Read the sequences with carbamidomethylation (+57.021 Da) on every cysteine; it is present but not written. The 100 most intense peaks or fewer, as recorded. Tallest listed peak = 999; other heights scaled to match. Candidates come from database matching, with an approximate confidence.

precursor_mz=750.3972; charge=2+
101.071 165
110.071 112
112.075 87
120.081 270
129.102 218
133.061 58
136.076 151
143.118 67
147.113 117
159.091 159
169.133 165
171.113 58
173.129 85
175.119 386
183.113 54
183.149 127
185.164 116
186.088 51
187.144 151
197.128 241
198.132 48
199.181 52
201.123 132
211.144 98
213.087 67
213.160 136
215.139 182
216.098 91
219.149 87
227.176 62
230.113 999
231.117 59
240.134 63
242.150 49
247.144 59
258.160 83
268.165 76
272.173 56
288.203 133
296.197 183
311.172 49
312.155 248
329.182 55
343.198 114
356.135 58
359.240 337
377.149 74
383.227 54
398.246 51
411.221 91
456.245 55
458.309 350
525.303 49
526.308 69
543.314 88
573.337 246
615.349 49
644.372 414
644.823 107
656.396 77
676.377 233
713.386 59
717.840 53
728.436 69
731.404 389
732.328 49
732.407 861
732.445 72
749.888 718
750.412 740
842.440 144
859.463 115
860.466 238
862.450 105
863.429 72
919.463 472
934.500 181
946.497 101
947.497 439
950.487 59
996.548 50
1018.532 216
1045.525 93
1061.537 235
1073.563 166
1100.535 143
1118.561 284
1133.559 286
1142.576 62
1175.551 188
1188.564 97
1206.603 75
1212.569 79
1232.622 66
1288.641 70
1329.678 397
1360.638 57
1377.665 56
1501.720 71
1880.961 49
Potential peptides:
1) GLPVDVGGEPGYAIR [firm]
Chemical formula: C67H106N18O21
Mass error: +1.2 ppm
Cleavages seen: 9 of 14
Labelled peaks: 175.119 -> y1+ +R, 288.203 -> y2+ +I, 359.240 -> y3+ +A, 676.377 -> y6+ +PGY, 919.463 -> y9+ +GGE, 1018.532 -> y10+ +V, 1133.559 -> y11+ +D, 1232.622 -> y12+ +V, 1329.678 -> y13+ +P, 171.113 -> b2+ +GL, 268.165 -> b3+ +P, 143.118 -> a2+, 312.155 -> internal PVD, 411.221 -> internal PVDV, 136.076 -> immonium Y

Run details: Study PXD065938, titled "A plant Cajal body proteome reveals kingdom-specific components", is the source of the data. Organism of origin: Nicotiana benthamiana. Experimental condition: material: leaf nuclear fractions and isolated Cajal bodies; extract: fluorescence-activated sorted nuclei and particles, crosslink reversed; method: label-free, Orbitrap Exploris 480, top20 HCD; pooled peak list. Proteins were digested with trypsin. Fragments with a clear isotope pattern were recalculated as singly charged ions.